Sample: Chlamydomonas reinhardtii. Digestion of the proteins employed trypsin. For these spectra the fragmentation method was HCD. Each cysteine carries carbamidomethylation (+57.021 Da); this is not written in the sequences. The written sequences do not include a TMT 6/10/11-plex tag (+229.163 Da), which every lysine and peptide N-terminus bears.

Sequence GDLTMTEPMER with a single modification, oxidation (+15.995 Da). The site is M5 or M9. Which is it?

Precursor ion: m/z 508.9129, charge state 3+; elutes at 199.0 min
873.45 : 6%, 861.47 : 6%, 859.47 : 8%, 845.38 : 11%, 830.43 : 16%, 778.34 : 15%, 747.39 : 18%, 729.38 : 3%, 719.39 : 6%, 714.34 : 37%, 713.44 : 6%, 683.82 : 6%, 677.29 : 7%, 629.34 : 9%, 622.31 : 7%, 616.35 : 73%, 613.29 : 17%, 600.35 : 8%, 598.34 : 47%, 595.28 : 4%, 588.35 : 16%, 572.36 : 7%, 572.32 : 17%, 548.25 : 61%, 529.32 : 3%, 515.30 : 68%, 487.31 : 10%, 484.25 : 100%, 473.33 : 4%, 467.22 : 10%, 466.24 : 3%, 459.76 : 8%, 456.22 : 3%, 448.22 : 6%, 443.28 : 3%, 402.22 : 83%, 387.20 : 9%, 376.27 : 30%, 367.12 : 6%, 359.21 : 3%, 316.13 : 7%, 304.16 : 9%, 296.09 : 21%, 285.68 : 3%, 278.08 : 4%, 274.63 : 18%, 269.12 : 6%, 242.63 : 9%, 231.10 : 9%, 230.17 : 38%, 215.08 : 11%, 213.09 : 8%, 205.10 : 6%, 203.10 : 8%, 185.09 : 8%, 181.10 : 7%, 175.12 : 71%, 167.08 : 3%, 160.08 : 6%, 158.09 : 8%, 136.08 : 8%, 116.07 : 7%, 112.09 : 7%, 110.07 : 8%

M9 bears the modification, and the peptide is GDLTMTEPM[+15.9949]ER. The signal assigned to y4^2 at 274.63, y4 at 548.25 and b5 at 747.39 is compatible with M9 and not with M5.

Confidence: confident
Assigned peaks: 175.12 [y1], 304.16 [y2], 548.25 [y4], 274.63 [y4^2], 677.29 [y5], 778.34 [y6], 402.22 [b2], 515.30 [b3], 616.35 [b4], 747.39 [b5], 158.09 [y1-NH3], 387.20 [y3-CH4SO], 484.25 [y4-CH4SO], 242.63 [y4-CH4SO^2], 613.29 [y5-CH4SO], 714.34 [y6-CH4SO], 845.38 [y7-CH4SO], 598.34 [b4-H2O], 729.38 [b5-H2O], 830.43 [b6-H2O], 487.31 [a3], 588.35 [a4], 719.39 [a5], 203.10 [TE-CO internal], 213.09 [TE-H2O internal], 231.10 [TE internal], 112.09 [immonium R-NH3], 230.17 [cleaved tag]